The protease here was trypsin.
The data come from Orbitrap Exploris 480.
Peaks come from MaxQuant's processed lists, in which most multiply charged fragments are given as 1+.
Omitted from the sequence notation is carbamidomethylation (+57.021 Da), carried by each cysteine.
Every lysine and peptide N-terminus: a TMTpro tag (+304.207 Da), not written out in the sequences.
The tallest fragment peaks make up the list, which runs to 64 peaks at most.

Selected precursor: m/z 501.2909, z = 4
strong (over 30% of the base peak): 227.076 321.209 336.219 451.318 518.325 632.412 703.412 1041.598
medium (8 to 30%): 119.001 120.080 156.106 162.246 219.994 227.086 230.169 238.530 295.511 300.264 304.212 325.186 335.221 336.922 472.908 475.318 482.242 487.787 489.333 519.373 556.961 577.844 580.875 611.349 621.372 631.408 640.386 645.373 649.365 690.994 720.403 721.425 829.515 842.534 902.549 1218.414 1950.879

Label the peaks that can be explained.
y2^2+ +KR at 304.212, y6 at 1041.598, y7^2+ +I at 577.844, b3 +VGG at 518.325, b4 +M at 649.365, b5 +A at 720.403, a4 at 621.372

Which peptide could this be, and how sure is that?
VGGMAQIVGYDKR, confident, 99%

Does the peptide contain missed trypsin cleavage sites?
Number missed: 1, directly after K12.

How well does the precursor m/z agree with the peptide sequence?
The deviation from the calculated m/z of 501.2904 is +0.9 ppm.